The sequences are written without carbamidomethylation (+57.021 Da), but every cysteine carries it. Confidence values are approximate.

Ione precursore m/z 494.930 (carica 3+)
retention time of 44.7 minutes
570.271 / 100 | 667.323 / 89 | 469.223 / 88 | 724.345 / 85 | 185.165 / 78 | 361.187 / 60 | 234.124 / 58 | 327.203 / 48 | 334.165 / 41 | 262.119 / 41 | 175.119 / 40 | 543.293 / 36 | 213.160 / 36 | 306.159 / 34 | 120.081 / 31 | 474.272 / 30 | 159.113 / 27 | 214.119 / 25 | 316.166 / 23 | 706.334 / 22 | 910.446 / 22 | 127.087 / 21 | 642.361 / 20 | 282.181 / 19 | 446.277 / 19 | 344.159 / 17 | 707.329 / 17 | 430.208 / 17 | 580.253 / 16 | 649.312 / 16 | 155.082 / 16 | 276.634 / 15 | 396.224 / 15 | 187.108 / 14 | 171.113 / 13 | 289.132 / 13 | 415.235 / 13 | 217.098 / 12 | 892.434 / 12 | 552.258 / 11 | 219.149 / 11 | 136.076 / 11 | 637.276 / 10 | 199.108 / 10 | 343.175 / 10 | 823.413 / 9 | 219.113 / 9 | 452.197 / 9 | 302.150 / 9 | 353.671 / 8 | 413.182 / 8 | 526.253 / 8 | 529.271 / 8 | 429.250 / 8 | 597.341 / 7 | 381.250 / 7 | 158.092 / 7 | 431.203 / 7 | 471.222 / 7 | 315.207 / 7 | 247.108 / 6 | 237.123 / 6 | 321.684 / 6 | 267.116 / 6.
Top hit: IVNFVSVGPTYMR
Reliability: confident, 99%
Other possibilities: none found
Elemental formula: C68H107N17O18S
Monoisotopic mass: 1481.7701 Da
Intensity explained: 78%
Source protein: Interleukin-4 receptor subunit alpha (IL4R, P24394)
Protein positions: 811-823
Organism: Homo sapiens
Identified fragments: {"120.081": "immonium F", "127.087": "int GP-CO", "136.076": "immonium Y", "155.082": "int GP", "158.092": "y1-NH3", "159.113": "int VS-CO", "171.113": "int PT-CO", "175.119": "y1", "185.165": "a2", "187.108": "int VS", "199.108": "int PT", "213.160": "b2", "214.119": "int VN", "234.124": "int NF-CO", "262.119": "int NF", "276.634": "y4-H2O^2+", "289.132": "y2-NH3", "306.159": "y2", "327.203": "b3", "334.165": "y5^2+", "353.671": "y6-H2O^2+", "361.187": "int VNF", "446.277": "a4", "452.197": "y3-NH3", "469.223": "y3", "474.272": "b4", "552.258": "y4-H2O", "570.271": "y4", "642.361": "b6-H2O", "649.312": "y5-H2O", "667.323": "y5", "706.334": "y6-H2O", "724.345": "y6", "823.413": "y7", "892.434": "y8-H2O", "910.446": "y8"}

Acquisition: Sample: Homo sapiens. Digestion: trypsin. Fragmentation: HCD.